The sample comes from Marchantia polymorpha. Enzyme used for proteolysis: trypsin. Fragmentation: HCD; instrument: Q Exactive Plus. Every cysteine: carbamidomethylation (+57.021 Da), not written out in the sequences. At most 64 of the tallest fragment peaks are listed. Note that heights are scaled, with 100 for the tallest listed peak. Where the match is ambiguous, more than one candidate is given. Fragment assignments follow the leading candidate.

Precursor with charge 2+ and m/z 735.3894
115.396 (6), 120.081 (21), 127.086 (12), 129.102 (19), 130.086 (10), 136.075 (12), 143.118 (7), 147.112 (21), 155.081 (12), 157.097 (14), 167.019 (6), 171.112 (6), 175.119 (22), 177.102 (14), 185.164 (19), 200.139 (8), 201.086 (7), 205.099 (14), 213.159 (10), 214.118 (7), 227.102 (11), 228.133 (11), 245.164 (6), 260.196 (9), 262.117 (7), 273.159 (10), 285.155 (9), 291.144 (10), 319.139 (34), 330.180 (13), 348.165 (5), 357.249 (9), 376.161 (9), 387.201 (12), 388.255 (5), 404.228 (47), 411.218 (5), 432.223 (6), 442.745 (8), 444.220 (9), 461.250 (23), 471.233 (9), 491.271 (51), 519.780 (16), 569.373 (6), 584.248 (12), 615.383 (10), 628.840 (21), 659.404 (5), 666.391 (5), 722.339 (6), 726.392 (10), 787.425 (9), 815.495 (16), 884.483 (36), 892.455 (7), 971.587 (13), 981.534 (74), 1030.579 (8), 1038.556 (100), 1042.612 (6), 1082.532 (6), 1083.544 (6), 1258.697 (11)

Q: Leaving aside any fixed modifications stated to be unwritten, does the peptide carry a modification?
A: No modification to report.

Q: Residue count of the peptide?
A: The peptide is 15 residues long.

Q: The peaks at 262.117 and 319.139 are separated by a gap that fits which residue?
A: Spacing 57.022 -> glycine (G), residue mass 57.021.

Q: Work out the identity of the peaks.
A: 120.081 F immonium | 127.086 int GP-CO | 129.102 y1-H2O | 130.086 y1-NH3 | 143.118 int GI-CO | 147.112 y1 | 155.081 int GP | 171.112 int GI | 177.102 a2 | 200.139 int QV-CO | 205.099 b2 | 228.133 int QV | 260.196 y2 | 262.117 b3 | 285.155 int GGIG | 291.144 a4 | 319.139 b4 | 388.255 y3 | 404.228 a5 | 432.223 b5 | 442.745 y8++ | 471.233 b6-H2O | 491.271 y9++ | 519.780 y10++ | 615.383 y5 | 787.425 y7 | 884.483 y8 | 981.534 y9 | 1038.556 y10 | 1082.532 b12 | 1083.544 b12 M+1

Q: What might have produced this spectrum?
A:
#1 GFGGIGPPGDQVQIK (0.99)